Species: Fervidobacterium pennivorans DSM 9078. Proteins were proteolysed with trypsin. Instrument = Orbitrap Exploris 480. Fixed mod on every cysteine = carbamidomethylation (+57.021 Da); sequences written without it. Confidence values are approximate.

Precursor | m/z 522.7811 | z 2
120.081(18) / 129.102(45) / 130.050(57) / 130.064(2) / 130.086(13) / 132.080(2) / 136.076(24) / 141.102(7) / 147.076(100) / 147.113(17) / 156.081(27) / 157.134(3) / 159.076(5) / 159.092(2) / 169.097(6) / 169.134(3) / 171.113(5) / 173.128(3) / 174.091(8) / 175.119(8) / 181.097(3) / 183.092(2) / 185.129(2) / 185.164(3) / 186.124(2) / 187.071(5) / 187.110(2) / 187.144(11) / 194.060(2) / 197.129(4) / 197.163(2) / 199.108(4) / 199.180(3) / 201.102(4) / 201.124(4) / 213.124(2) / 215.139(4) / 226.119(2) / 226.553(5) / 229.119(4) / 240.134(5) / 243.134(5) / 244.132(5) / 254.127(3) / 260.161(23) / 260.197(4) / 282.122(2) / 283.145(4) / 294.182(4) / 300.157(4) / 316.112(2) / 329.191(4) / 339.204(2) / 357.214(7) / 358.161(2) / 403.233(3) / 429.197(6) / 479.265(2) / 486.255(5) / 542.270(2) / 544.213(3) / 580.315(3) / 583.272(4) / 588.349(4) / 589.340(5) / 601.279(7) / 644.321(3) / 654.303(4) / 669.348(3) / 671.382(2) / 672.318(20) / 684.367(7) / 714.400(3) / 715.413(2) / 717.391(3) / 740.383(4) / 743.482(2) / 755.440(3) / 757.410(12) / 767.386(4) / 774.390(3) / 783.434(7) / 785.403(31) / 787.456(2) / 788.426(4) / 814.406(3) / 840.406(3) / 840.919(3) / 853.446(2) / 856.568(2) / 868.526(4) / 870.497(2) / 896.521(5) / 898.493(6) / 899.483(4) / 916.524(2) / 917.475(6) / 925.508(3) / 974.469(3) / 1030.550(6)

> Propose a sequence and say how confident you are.
KDLEDAIIQ - secure, 99%

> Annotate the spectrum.
130.050 = y1-NH3, 147.076 = y1, 157.134 = internal-AI-CO, 159.076 = internal-DA-CO, 185.129 = internal-AI, 187.071 = internal-DA, 201.124 = internal-DL-CO, 226.119 = b2-H2O, 229.119 = internal-DL, 243.134 = y2-NH3, 244.132 = b2, 260.161 = y2, 300.157 = internal-DAI, 316.112 = internal-EDA, 339.204 = b3-H2O, 357.214 = b3, 358.161 = internal-DLE, 429.197 = internal-LEDA, 486.255 = b4, 583.272 = b5-H2O, 601.279 = b5, 644.321 = a6, 654.303 = b6-H2O, 672.318 = b6, 757.410 = a7, 767.386 = b7-H2O, 783.434 = y7-H2O, 785.403 = b7, 870.497 = a8, 898.493 = b8

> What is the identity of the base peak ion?
Ion: y1. m/z: 147.076. Corresponds to the last residue (Q), charge 1+.

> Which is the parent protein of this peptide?
Uncharacterized protein (Ferpe_0595, H9UB32), residues 39 to 47.